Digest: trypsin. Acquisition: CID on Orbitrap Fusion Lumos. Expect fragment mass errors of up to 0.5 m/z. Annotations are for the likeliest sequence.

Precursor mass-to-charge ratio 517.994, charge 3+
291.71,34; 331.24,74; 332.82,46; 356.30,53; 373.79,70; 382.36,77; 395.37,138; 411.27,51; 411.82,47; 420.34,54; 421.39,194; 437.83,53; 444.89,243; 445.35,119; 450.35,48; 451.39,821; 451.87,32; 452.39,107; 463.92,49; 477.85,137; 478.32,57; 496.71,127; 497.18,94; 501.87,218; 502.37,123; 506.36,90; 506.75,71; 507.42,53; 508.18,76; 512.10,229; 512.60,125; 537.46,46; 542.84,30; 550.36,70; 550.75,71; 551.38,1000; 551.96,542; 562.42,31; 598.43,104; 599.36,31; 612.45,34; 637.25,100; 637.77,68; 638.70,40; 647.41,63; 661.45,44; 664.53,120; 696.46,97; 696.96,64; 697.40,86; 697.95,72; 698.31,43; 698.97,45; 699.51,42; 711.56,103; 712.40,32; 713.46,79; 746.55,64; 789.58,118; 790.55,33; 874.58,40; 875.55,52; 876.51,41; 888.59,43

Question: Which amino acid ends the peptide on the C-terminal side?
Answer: Residue: lysine (K).

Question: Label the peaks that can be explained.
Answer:
b8^2	551.38
y1	451.39
b6^2	444.89
p-H2O^3	512.10
b7^2	501.87
b5^2	395.37
y3	664.53
b5	789.58
y4^2	382.36
y2	550.36
b4	661.45
b6	888.59
b5 M+1	790.55
b3	562.42

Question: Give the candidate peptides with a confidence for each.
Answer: [TMTpro]-ISGVQVNVK[TMTpro] - almost certain, 99%